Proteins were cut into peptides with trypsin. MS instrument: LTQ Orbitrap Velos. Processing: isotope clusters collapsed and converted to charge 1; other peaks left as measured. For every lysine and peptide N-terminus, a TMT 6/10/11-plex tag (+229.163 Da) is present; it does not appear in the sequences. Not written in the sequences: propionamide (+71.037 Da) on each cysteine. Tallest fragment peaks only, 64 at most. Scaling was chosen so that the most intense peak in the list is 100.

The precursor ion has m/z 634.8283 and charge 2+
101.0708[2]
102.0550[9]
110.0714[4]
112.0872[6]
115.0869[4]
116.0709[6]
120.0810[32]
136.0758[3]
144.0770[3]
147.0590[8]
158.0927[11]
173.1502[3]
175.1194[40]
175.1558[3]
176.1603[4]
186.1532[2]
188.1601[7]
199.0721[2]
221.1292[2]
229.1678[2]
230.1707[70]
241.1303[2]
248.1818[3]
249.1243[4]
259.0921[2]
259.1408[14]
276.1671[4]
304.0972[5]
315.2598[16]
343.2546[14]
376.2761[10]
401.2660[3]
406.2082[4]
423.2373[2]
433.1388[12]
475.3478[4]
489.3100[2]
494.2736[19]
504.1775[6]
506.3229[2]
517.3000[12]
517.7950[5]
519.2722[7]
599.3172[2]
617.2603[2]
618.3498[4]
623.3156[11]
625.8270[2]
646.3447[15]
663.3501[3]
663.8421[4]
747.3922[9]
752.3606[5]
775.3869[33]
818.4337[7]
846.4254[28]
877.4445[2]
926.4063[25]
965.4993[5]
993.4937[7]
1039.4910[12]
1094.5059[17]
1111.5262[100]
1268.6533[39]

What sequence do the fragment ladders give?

With m/z 634.8283 and charge 2+, the precursor has a neutral mass of 1267.642 Da.

y series, C-terminal end first, starting from the mass of water plus a proton (19.018):
y1 175.1194: +156.1016 = R
y2 276.1671: +101.0477 = T
y3 423.2373: +147.0702 = F
y4 494.2736: +71.0363 = A
y5 623.3156: +129.0420 = E
y6 752.3606: +129.0450 = E
y7 926.4063: +174.0457 = C(+71.04)
Final y -> MH+: 342.24 = L/I with the terminal +229.16

Stepping through the b ions from the N-terminus, beginning from a proton (1.007):
b1 343.2546: +342.2473 = L/I with the terminal +229.16
b2 517.3000: +174.0454 = C(+71.04)
b3 646.3447: +129.0447 = E
b4 775.3869: +129.0422 = E
b5 846.4254: +71.0385 = A
b6 993.4937: +147.0683 = F
Mass difference, last b ion to MH+ minus H2O: 257.15 = maybe R + T; order not shown

Spectrum assigned to ICEEAFTR (calc. 1267.643 Da). Telling L from I takes more than these masses.

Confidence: 0.99
Annotation:
102.0550 → immonium E
112.0872 → immonium R-NH3
120.0810 → immonium F
158.0927 → y(1)-NH3
175.1194 → y(1)
221.1292 → FT-CO internal
230.1707 → intact tag
249.1243 → FT internal
259.0921 → EE internal
259.1408 → y(2)-NH3
276.1671 → y(2)
304.0972 → CE internal
315.2598 → a(1)
343.2546 → b(1)
406.2082 → y(3)-NH3
423.2373 → y(3)
433.1388 → CEE internal
489.3100 → a(2)
494.2736 → y(4)
504.1775 → CEEA internal
517.3000 → b(2)
618.3498 → a(3)
623.3156 → y(5)
625.8270 → precursor-H2O++
646.3447 → b(3)
747.3922 → a(4)
752.3606 → y(6)
775.3869 → b(4)
818.4337 → a(5)
846.4254 → b(5)
926.4063 → y(7)
965.4993 → a(6)
993.4937 → b(6)
1268.6533 → precursor